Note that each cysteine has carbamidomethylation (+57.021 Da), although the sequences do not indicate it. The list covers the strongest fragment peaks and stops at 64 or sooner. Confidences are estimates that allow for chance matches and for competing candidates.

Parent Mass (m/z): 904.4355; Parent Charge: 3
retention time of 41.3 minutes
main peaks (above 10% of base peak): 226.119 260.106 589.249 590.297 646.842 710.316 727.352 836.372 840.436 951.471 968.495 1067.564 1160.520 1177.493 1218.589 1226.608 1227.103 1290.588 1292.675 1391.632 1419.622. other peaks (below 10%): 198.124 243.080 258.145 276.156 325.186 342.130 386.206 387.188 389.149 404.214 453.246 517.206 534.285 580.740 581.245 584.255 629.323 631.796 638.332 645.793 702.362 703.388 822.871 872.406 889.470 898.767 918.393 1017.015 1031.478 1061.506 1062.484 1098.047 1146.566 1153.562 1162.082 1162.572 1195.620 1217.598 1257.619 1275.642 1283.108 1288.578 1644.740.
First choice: MQEQYRPEDIEPQVQLHWQEK
Confidence: 99%
Modifications: none; Chemical formula: C119H179N33O38S; Precursor mass error: +1.4 ppm; Intensity explained: 90%; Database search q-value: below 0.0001; Protein's organism: Photorhabdus laumondii; Residues whose order the peaks leave open: M1-Q2, Y5-R6, P7-D9
Ions assigned: 276.156 [y2], 404.214 [y3], 590.297 [y4], 727.352 [y5], 840.436 [y6], 968.495 [y7], 1067.564 [y8], 534.285 [y8 2+], 1195.620 [y9], 1292.675 [y10], 646.842 [y10 2+], 1098.047 [y17 2+], 1162.082 [y18 2+], 1226.608 [y19 2+], 260.106 [b2], 389.149 [b3], 517.206 [b4], 836.372 [b6], 1177.493 [b9], 589.249 [b9 2+], 1290.588 [b10], 645.793 [b10 2+], 1419.622 [b11], 710.316 [b11 2+], 1644.740 [b13], 822.871 [b13 2+], 872.406 [b14 2+], 1061.506 [b17 2+], 1283.108 [b20 2+], 258.145 [y2-H2O], 386.206 [y3-H2O], 387.188 [y3-NH3], 951.471 [y7-NH3], 1275.642 [y10-NH3], 638.332 [y10-NH3 2+], 702.362 [y11-H2O 2+], 1153.562 [y18-NH3 2+], 1217.598 [y19-H2O 2+], 243.080 [b2-NH3], 580.740 [b9-NH3 2+], 1391.632 [a11], 898.767 [prec-NH3 3+], 198.124 [internal PQ-CO], 226.119 [internal PQ], 325.186 [internal PQV], 342.130 [internal PED], 453.246 [internal PQVQ], 581.245 [internal HWQE], 584.255 [internal PEDIE], 703.388 [internal PQVQLH], 1162.572 [y18 2+ iso1], 1227.103 [y19 2+ iso1]

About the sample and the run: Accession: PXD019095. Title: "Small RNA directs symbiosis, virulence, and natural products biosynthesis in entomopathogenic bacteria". Source species: Photorhabdus laumondii. For digestion, trypsin was used. Which instrument? Q Exactive.